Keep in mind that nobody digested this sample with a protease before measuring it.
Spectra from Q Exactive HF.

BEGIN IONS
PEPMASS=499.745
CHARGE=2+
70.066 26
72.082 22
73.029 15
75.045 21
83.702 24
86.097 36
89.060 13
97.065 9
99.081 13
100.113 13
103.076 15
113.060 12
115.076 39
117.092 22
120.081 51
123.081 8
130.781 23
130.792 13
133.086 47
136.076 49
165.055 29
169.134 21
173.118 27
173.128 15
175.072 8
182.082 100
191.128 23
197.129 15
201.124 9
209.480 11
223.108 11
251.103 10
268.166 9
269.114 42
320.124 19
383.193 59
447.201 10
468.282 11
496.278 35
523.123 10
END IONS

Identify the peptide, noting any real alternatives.
PVADIFSSY
Match probability: 0.99

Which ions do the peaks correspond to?
y1 +Y = 182.082, y2 +S = 269.114, b2 +PV = 197.129, b3 +A = 268.166, b4 +D = 383.193, b5 +I = 496.278, y2-18 = 251.103, a2 = 169.134, a5 = 468.282, internal SS = 175.072, P immonium = 70.066, V immonium = 72.082, L/I immonium = 86.097, F immonium = 120.081, Y immonium = 136.076

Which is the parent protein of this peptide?
Integrin alpha-IIb (ITGA2B, P08514), residues 230 to 238.